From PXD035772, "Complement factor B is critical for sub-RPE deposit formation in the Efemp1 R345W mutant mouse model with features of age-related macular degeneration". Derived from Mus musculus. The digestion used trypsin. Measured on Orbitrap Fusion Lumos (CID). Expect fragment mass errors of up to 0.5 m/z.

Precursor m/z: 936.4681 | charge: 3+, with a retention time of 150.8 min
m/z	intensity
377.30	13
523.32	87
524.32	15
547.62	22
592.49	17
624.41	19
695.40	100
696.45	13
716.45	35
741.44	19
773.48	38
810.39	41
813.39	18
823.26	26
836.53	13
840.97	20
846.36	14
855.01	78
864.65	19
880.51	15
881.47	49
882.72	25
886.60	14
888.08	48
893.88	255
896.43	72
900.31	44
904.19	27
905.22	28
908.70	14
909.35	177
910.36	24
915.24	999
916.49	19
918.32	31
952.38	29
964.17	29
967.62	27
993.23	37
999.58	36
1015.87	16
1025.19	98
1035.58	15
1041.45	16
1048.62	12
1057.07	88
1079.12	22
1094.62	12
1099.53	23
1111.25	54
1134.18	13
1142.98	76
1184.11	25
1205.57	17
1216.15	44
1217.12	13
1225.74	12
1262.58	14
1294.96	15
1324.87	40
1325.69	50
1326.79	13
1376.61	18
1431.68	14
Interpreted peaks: {"y2 +FK[TMT6plex]": 523.32, "y4 +GD": 695.40, "y5 +D": 810.39, "y6 +A": 881.47, "y7 +A": 952.38, "y8 +M[Oxidation]": 1099.53, "y10 +NY": 1376.61, "y19²⁺": 1216.15, "b11²⁺": 773.48, "b12²⁺ +Y": 855.01, "b14²⁺ +M[Oxidation]A": 964.17, "b15²⁺ +A": 999.58, "b16²⁺ +D": 1057.07, "b18²⁺ +GD": 1142.98, "y2 isotope": 524.32, "y4 isotope": 696.45}
Sequence: [TMT6plex]-FPNRLNM[Oxidation]EAINYM[Oxidation]AADGDFK[TMT6plex]
Match probability: 0.99
PTMs: a TMT 6/10/11-plex tag on the N-terminus, oxidation on M7, oxidation on M13 and a TMT 6/10/11-plex tag on K20
Formula: C118[13C]8H193N29[15N]2O37S2
Monoisotopic mass: 2806.3824 Da
Cleavages seen: 9 of 19
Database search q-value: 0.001
Protein: Galectin-1 (Lgals1, P16045)
Location: 109-128
Stretches of unproven order: P2-I10, G17-D18, F19-K20